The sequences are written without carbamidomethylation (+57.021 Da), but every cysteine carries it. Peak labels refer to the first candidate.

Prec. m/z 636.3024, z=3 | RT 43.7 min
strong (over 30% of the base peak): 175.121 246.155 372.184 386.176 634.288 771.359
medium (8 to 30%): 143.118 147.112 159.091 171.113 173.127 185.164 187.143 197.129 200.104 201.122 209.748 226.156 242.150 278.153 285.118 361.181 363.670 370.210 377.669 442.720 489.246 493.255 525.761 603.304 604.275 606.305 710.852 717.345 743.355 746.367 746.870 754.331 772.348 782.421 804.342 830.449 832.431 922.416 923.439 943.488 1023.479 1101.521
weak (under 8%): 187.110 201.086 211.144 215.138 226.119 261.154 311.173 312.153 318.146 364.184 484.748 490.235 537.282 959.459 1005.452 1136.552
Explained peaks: immonium W (159.091) | y1 (175.121) | internal-LT-CO (187.143) | internal-LT-H2O (197.129) | internal-LT (215.138) | y2 (246.155) | y3 (361.181) | b6-NH3^2+ (377.669) | b6^2+ (386.176) | b7^2+ (442.720) | y4 (490.235) | b8^2+ (493.255) | y5 (603.304) | b5 (634.288) | a6 (743.355) | b6-NH3 (754.331) | b6 (771.359) | y6-NH3 (804.342) | y7 (922.416) | y8-H2O (1005.452) | y8 (1023.479) | y9 (1136.552)
Candidate: RDTFNHLTTW(+31.99)LEDAR, probability 0.90
Bond coverage: 9 of 14 | Source protein: Ras-related protein Rab-2A (RAB2A, P61019) | Position in protein: 91-105 | Measured neutral mass: 1905.885 Da | Order not fixed by the main ion series: R1-N5, T9-W10

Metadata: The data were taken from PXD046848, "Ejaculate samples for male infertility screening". The specimen is from Homo sapiens. The study compares the proteome of whole ejaculate with the proteomes of seminal plasma and spermatozoa separated from the same ejaculate. The aim is to judge whether ejaculate can serve as a simple specimen for protein markers of male fertility. Semen came from three healthy normozoospermic fertile donors; each fraction was measured by label-free shotgun proteomics with technical replicate injections. Sample details: material: spermatozoa; clinical group: healthy normozoospermic fertile. Protease used: trypsin. Measured on Q Exactive HF.